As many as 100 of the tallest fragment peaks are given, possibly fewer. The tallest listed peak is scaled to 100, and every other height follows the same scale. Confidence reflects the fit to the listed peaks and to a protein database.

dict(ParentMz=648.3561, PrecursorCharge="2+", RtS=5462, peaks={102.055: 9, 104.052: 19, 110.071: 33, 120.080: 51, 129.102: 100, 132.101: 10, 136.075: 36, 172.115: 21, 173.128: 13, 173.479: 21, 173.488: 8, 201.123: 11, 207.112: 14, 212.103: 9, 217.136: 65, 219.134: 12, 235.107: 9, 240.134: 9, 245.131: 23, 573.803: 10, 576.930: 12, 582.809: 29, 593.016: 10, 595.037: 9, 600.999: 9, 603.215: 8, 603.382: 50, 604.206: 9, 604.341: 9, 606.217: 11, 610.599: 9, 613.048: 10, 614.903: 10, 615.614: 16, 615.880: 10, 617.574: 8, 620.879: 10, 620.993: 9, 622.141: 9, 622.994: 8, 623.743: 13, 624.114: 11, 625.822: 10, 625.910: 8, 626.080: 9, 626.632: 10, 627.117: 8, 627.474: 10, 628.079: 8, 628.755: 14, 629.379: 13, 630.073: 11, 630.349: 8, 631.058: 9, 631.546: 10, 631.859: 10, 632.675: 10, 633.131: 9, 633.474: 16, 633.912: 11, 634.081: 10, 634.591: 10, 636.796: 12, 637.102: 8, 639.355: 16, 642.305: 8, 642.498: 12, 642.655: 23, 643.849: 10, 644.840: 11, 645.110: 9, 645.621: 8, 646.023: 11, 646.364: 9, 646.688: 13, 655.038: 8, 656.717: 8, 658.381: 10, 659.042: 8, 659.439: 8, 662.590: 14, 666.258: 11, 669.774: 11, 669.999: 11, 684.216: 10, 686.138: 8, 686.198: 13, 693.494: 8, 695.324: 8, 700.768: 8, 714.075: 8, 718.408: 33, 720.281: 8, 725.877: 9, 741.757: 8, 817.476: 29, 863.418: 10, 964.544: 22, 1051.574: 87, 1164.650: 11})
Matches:
1. MLSFVDTRTLL 99%
Modifications: none | Error: +1.6 ppm | Share of listed intensity explained: 30% | Bonds covered: 7 of 10 | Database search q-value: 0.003 | Order not fixed by the main ion series: T7-L10
Fragment annotation: y9 (1051.574) | a2 (217.136) | F immonium (120.080) | y5 (603.382) | y6 (718.408) | y7 (817.476) | b10(2+) (582.809) | b2 (245.131) | y8 (964.544) | M immonium (104.052) | y10 (1164.650) | y1 (132.101) | b10-H2O(2+) (573.803)

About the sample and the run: Species: Homo sapiens. Recorded for this sample: run type: fraction series; strain: SK-N-MC expressing HLA-A*02:01; material: cells; health: Ewing sarcoma; treatment: interferon gamma; dose: 100 IU/mL; time: 24 h; extract: HLA class I peptides (bb7.2 immunoprecipitation); fraction: 5. Peptides analyzed as is, no protease digest. How were the spectra acquired? On Orbitrap Fusion, using HCD.